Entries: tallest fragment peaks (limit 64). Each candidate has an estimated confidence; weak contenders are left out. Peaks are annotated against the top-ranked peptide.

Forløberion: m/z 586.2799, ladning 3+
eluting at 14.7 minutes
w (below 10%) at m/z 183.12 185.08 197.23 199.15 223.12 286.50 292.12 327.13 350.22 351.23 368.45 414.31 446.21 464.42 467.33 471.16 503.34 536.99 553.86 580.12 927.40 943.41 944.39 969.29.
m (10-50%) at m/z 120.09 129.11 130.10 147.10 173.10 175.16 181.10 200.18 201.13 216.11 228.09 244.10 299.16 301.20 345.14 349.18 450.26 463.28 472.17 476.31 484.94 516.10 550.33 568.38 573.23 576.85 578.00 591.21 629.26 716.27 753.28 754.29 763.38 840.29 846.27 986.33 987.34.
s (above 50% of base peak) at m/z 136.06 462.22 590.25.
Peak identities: 349.18 = y3; 462.22 = y4; 590.25 = y5; 753.28 = y6; 840.29 = y7; 927.40 = y8; 216.11 = b2; 516.10 = b4; 629.26 = b5; 716.27 = b6; 244.10 = y2-H2O; 573.23 = y5-NH3; 175.16 = y1 or y3^2+; 136.06 = imm(Y); 350.22 = y3 isotope; 463.28 = y4 isotope; 591.21 = y5 isotope; 754.29 = y6 isotope
Candidate sequences:
- SQYHLSNSSYQISSR | 99%
Elemental formula: C74H113N23O27
Calculated mass: 1755.8176 Da
Share of listed intensity explained: 47%
Bonds covered: 10 of 14
From protein: LD29420p (11723, Q9VQ77)
Organism: Drosophila melanogaster
Precursor neutral mass: 1755.818 Da
Order not fixed by the main ion series: S1-Q2, Y3-H4, S13-R15

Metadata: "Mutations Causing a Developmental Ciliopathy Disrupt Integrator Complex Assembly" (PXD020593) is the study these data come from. Species listed for the study: Drosophila melanogaster and Homo sapiens. Experimental condition: strain: S2. Protease used: trypsin. For these measurements the instrument was Orbitrap Fusion. Fragment tolerance: 0.5 m/z.